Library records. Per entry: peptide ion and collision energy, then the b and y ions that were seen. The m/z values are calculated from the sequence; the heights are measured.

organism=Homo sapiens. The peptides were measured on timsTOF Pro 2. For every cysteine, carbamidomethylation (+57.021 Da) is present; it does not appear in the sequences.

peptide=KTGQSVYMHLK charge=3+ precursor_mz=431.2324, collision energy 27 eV
601.330 <1.00> (b6)
503.263 <0.91> (y8(2+))
397.256 <0.90> (y3)
528.296 <0.83> (y4)
790.428 <0.76> (y6)
691.360 <0.66> (y5)
502.262 <0.52> (b5)
764.394 <0.21> (b7)

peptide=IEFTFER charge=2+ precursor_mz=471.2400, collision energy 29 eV
828.389 <1.00> (y6)
699.346 <0.93> (y5)
552.278 <0.40> (y4)
304.162 <0.26> (y2)
451.230 <0.23> (y3)
243.134 <0.18> (b2)

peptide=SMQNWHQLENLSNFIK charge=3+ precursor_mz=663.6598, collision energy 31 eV
885.950 <1.00> (y14(2+))
821.920 <0.47> (y13(2+))
835.467 <0.46> (y7)
764.899 <0.28> (y12(2+))
721.424 <0.25> (y6)
608.340 <0.22> (y5)
521.308 <0.18> (y4)
964.510 <0.16> (y8)
456.693 <0.16> (b7(2+))
912.378 <0.14> (b7)
634.777 <0.13> (b10(2+))
347.138 <0.13> (b3)
1025.462 <0.12> (b8)
513.235 <0.12> (b8(2+))
1077.594 <0.12> (y9)
691.320 <0.12> (b11(2+))
361.216 <0.12> (y6(2+))
951.470 <0.11> (y15(2+))
734.836 <0.11> (b12(2+))
219.080 <0.08> (b2)
603.330 <0.08> (y10(2+))
1205.652 <0.08> (y10)
671.859 <0.08> (y11(2+))
418.237 <0.07> (y7(2+))
260.197 <0.06> (y2)
1154.505 <0.06> (b9)
577.756 <0.06> (b9(2+))
1468.664 <0.06> (b12)
921.933 <0.06> (b15(2+))
1268.548 <0.06> (b10)
482.759 <0.05> (y8(2+))
461.181 <0.05> (b4)
865.391 <0.05> (b14(2+))
1342.711 <0.05> (y11)
647.261 <0.05> (b5)
784.320 <0.05> (b6)
407.265 <0.04> (y3)
1582.707 <0.01> (b13)

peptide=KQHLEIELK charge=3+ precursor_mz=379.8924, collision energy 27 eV
636.346 <1.00> (b5)
394.220 <0.85> (b3)
260.197 <0.47> (y2)
744.450 <0.47> (y6)
441.258 <0.47> (y7(2+))
389.239 <0.44> (y3)
505.287 <0.44> (y8(2+))
502.324 <0.41> (y4)
631.366 <0.34> (y5)
507.304 <0.25> (b4)
749.430 <0.14> (b6)
878.473 <0.11> (b7)

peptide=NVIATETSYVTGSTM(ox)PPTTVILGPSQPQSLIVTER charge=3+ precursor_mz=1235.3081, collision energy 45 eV
1067.099 <1.00> (y20(2+))
729.378 <0.79> (b7)
1354.733 <0.77> (y12)
730.446 <0.72> (y6)
677.870 <0.64> (y12(2+))
762.923 <0.59> (y14(2+))
1603.318 <0.57> (y30(2+))
504.278 <0.52> (y4)
816.410 <0.51> (b8)
819.465 <0.50> (y15(2+))
1234.657 <0.49> (y23(2+))
945.536 <0.48> (y8)
405.209 <0.37> (y3)
1313.691 <0.37> (y25(2+))
1236.611 <0.35> (b12)
499.287 <0.34> (b5)
1524.838 <0.34> (y14)
617.362 <0.29> (y5)
1042.589 <0.29> (y9)
706.381 <0.23> (y13(2+))
1078.542 <0.18> (b10)

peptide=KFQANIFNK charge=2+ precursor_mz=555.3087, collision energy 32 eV
702.393 <1.00> (b6)
475.266 <0.89> (b4)
404.229 <0.88> (b3)
521.308 <0.79> (y4)
834.447 <0.78> (y7)
981.515 <0.67> (y8)
849.462 <0.57> (b7)
706.388 <0.54> (y6)
589.309 <0.51> (b5)
635.351 <0.44> (y5)
261.156 <0.43> (y2)
963.505 <0.21> (b8)
408.224 <0.11> (y3)

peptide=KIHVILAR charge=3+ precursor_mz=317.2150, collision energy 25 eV
571.393 <1.00> (y5)
359.240 <0.97> (y3)
472.324 <0.87> (y4)
379.245 <0.73> (b3)
354.729 <0.52> (y6(2+))
708.452 <0.35> (y6)
246.156 <0.28> (y2)
478.314 <0.20> (b4)
411.271 <0.14> (y7(2+))

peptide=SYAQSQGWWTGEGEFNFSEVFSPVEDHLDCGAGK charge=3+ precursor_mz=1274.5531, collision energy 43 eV
649.296 <1.00> (y12(2+))
1195.517 <0.63> (b10)
815.880 <0.61> (y15(2+))
692.812 <0.56> (y13(2+))
880.401 <0.55> (y16(2+))
1364.595 <0.55> (y25(2+))
766.346 <0.46> (y14(2+))
537.230 <0.44> (b5)
908.390 <0.36> (b8)
1297.584 <0.35> (y12)
1128.007 <0.34> (y20(2+))
1314.071 <0.34> (y24(2+))
1094.469 <0.28> (b9)
972.420 <0.22> (y9)
1221.039 <0.22> (y22(2+))

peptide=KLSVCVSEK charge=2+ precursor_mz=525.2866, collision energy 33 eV
363.187 <1.00> (y3)
808.387 <0.56> (y7)
921.471 <0.54> (y8)
588.317 <0.32> (b5)
903.460 <0.29> (b8)
721.355 <0.29> (y6)
622.286 <0.24> (y5)